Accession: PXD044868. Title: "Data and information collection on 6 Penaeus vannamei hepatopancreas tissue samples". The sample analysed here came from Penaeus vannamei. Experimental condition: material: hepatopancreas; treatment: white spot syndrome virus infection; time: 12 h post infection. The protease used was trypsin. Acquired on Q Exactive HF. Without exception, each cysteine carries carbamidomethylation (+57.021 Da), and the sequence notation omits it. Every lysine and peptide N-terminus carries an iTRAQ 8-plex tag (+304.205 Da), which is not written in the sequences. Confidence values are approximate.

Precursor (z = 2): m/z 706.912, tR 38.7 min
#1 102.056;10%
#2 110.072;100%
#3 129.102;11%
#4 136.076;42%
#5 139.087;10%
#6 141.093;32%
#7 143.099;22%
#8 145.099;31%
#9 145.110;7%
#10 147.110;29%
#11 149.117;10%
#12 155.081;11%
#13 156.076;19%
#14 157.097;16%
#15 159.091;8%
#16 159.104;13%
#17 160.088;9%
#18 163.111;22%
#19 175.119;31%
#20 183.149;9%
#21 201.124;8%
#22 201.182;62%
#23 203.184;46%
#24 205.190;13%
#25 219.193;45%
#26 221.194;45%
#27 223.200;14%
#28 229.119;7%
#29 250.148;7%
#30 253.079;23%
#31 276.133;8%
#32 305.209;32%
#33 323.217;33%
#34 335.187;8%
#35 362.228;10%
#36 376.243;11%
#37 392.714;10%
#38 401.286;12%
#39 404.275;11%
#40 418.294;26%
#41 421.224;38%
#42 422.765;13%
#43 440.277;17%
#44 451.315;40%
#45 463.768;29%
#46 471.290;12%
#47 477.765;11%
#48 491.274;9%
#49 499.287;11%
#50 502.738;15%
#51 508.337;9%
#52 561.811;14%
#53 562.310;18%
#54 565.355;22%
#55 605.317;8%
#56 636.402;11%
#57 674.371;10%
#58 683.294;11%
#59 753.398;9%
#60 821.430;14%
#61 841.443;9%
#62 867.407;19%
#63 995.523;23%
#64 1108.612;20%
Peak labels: y1 at 175.119 | y3 at 401.286 | y8 at 995.523 | b1 at 418.294 | y4-NH3 at 499.287 | y4-NH3 2+ at 250.148 | y7-NH3 at 841.443 | y7-NH3 2+ at 421.224 | b7-NH3 at 1108.612 | E immonium at 102.056 | H immonium at 110.072
Candidates, best first:
  LHNVEDIIR (0.50)
  LNNMANK (0.05)
Measured neutral mass: 1411.809 Da